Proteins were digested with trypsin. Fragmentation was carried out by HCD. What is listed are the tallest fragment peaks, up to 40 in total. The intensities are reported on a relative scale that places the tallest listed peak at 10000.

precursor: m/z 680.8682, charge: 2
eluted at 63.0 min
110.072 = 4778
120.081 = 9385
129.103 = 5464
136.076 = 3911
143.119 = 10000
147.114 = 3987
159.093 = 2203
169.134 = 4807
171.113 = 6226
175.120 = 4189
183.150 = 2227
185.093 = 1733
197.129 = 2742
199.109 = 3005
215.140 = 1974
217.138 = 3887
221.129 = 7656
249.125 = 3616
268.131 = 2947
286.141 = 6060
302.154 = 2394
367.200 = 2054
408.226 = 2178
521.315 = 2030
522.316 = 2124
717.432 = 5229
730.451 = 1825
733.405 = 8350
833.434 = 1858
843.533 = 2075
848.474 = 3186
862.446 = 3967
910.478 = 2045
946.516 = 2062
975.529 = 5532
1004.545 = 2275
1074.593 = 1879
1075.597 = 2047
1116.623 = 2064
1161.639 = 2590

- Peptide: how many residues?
  It contains 13 residues.

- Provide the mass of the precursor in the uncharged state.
  1359.722 Da; that is (m/z − 1.00728) times 2.

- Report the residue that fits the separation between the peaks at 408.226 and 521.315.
  Gap: 113.089 | Match: leucine or isoleucine (L/I) | Residue mass: 113.084

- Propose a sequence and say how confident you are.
  GIDAGVMPVINFK
Probability: 99%

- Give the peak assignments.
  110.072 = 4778 ?
120.081 = 9385 Imm-F
129.103 = 5464 y1-H2O+
136.076 = 3911 ?
143.119 = 10000 a2+
147.114 = 3987 y1+
159.093 = 2203 ?
169.134 = 4807 ?
171.113 = 6226 b2+
175.120 = 4189 ?
183.150 = 2227 ?
185.093 = 1733 ?
197.129 = 2742 ?
199.109 = 3005 ?
215.140 = 1974 ?
217.138 = 3887 ?
221.129 = 7656 ?
249.125 = 3616 ?
268.131 = 2947 b3-H2O+
286.141 = 6060 b3+
302.154 = 2394 ?
367.200 = 2054 ?
408.226 = 2178 y3+
521.315 = 2030 y4+
522.316 = 2124 ?
717.432 = 5229 y6+
730.451 = 1825 ?
733.405 = 8350 ?
833.434 = 1858 ?
843.533 = 2075 ?
848.474 = 3186 y7+
862.446 = 3967 ?
910.478 = 2045 ?
946.516 = 2062 ?
975.529 = 5532 ?
1004.545 = 2275 ?
1074.593 = 1879 ?
1075.597 = 2047 y10+
1116.623 = 2064 ?
1161.639 = 2590 ?

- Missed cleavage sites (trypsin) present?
  No missed sites.

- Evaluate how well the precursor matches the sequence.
  Since the calculated m/z is 680.8683, the error works out to -0.2 ppm.